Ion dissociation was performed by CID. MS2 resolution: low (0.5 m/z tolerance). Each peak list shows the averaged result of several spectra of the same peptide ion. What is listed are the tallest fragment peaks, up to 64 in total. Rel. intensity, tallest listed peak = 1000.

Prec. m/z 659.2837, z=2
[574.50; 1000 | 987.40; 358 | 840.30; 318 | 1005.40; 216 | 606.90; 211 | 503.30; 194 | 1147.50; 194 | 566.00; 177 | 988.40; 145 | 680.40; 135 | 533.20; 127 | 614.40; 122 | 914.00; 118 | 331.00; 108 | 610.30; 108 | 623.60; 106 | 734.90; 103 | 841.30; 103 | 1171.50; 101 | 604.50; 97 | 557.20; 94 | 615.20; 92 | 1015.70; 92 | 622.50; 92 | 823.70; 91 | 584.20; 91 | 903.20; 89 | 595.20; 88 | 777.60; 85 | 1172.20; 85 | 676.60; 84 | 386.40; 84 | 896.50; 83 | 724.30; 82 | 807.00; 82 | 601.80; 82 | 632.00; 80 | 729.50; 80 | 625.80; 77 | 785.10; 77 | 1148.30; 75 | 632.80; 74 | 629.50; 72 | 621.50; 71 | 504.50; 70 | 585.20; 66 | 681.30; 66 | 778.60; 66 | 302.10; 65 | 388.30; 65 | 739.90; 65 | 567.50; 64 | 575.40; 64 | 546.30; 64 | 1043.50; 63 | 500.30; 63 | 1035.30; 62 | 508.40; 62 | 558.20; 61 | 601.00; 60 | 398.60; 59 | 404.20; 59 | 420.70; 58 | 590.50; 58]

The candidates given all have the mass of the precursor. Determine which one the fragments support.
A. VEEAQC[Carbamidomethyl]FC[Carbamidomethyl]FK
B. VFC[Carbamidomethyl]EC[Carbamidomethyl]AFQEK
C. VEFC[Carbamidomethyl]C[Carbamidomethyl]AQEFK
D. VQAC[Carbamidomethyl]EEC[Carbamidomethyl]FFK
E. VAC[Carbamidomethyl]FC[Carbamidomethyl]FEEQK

E; VAC[Carbamidomethyl]FC[Carbamidomethyl]FEEQK.

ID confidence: 99%
Assigned peaks:
b3	331.00
y3	404.20
y6++	420.70
y4	533.20
y8++	574.50
y5	680.40
y5 isotope	681.30
b6	785.10
y6	840.30
y6 isotope	841.30
y7	987.40
y7 isotope	988.40
b8	1043.50
y8	1147.50
y8 isotope	1148.30
b9	1171.50